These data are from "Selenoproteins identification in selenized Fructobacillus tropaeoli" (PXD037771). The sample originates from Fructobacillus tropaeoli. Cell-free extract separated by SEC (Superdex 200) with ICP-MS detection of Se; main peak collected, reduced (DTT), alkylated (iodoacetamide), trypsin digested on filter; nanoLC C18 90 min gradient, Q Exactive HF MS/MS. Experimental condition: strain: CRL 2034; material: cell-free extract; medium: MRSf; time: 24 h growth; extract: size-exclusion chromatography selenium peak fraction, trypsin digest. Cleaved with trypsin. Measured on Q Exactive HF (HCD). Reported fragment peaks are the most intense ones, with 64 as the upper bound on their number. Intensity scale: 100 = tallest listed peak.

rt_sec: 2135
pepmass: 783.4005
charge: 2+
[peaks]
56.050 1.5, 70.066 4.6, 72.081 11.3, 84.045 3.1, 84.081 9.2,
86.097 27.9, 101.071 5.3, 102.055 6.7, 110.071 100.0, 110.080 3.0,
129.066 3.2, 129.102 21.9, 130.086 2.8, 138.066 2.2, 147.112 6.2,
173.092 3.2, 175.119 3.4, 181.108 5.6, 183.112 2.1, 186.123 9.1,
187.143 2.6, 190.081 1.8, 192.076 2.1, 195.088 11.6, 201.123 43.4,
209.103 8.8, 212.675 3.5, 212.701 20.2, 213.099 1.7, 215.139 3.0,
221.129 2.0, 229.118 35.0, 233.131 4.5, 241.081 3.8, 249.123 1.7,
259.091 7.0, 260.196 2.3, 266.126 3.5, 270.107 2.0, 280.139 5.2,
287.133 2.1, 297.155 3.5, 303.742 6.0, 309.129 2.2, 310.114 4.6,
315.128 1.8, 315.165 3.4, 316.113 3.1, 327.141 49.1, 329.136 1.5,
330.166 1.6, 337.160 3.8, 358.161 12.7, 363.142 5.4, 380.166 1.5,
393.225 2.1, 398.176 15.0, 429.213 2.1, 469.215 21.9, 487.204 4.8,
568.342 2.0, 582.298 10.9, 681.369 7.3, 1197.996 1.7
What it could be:
1. DLEEGKNVVIAAHGN (confident)
PTMs: none
Chemical formula: C66H108N20O24
Monoisotopic mass: 1564.7845 Da
Matched intensity: 78%
Source protein: 2,3-bisphosphoglycerate-dependent phosphoglycerate mutase (gpmA, A0A3F3HHC1)
Protein positions: 177-191
Neutral mass: 1564.786 Da
Assignments:
72.081  imm(V)
84.045  imm(E-H2O)
84.081  imm(K-NH3)
86.097  imm(L/I)
102.055  imm(E)
110.071  imm(H)
181.108  int. AH-CO
186.123  int. GK
190.081  y2
195.088  int. HG
201.123  a2
209.103  int. AH
229.118  b2
241.081  int. EE-H2O
259.091  int. EE
266.126  int. AHG
280.139  int. AAH
297.155  int. EGK-H2O
309.129  y3-H2O
310.114  y3-NH3
315.165  int. EGK
316.113  int. EEG
327.141  y3
330.166  a3
337.160  int. AAHG
358.161  b3
380.166  y4-H2O
393.225  int. IAAH
398.176  y4
469.215  y5
487.204  b4
582.298  y6
681.369  y7